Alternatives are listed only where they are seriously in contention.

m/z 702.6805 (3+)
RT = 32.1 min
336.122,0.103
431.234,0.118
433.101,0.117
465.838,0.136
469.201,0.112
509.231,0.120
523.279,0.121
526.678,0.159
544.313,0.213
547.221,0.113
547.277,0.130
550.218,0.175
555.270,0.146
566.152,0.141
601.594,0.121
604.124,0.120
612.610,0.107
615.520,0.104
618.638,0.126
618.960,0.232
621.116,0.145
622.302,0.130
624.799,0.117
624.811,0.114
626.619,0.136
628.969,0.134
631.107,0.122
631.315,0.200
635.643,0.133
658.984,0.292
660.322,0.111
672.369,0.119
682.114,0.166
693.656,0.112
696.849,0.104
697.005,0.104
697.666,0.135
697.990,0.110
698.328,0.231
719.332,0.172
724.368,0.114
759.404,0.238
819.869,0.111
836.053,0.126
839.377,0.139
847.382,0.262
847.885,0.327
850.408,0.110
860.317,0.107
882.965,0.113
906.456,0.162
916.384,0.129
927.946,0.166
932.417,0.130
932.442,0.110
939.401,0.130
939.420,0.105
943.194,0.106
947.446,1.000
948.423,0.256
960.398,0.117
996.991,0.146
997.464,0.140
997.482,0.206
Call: IVSLGEDDQDKFSQLQQR 0.90
Elemental formula: C89H144N26O33; Theoretical neutral mass: 2105.0389 Da; Backbone bonds with an ion: 9 of 17; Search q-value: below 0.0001; Residues whose order the peaks leave open: S3-L4, G5-D7, D8-K11, Q16-R18
Assigned peaks:
ion	m/z
y3 +QQR	431.234
y4 +L	544.313
y5 +Q	672.369
y6 +S	759.404
y7 +F	906.456
y11++	696.849
y14++ +GED	847.382
y16++ +SL	947.446
y17++ +V	996.991
b9-H2O	939.420
precursor-NH3+++	697.005
y14++ isotope	847.885

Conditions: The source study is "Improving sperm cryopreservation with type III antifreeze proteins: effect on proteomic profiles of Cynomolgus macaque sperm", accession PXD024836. Sample conditions: organism: Macaca fascicularis; material: sperm. Protein cleavage by trypsin. Run on timsTOF Pro.